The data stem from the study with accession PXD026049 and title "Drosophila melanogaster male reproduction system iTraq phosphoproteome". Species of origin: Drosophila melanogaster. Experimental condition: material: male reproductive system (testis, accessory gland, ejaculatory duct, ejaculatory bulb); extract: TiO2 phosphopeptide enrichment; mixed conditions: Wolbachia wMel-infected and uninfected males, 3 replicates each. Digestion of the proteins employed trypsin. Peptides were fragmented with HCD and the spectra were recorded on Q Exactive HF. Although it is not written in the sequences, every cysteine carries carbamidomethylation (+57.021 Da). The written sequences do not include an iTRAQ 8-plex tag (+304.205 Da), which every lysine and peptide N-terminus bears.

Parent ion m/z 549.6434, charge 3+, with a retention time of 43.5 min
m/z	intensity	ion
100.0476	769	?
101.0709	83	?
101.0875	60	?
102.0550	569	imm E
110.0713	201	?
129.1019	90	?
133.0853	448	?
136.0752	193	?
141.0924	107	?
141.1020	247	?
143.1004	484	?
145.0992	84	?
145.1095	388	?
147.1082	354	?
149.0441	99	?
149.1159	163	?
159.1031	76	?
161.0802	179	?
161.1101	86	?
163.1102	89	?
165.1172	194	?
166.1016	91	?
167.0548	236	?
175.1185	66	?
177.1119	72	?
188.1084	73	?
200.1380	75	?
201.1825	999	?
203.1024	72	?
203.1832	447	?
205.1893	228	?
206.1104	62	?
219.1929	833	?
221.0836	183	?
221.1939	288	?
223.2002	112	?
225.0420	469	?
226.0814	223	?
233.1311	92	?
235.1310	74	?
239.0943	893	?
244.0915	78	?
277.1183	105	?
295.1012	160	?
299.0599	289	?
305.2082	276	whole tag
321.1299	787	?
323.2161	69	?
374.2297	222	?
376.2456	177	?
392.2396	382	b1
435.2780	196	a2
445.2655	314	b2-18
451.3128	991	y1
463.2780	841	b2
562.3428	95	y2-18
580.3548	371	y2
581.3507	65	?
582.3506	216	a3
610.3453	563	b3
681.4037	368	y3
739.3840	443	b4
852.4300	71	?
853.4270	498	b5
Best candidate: SAFENLTEK
Chance of being right: 99%
Mods: only the fixed ones
Elemental formula: C59[13C]14H119N17[15N]2O23
Calculated mass: 1645.9137 Da
Cleavages seen: 8 of 8
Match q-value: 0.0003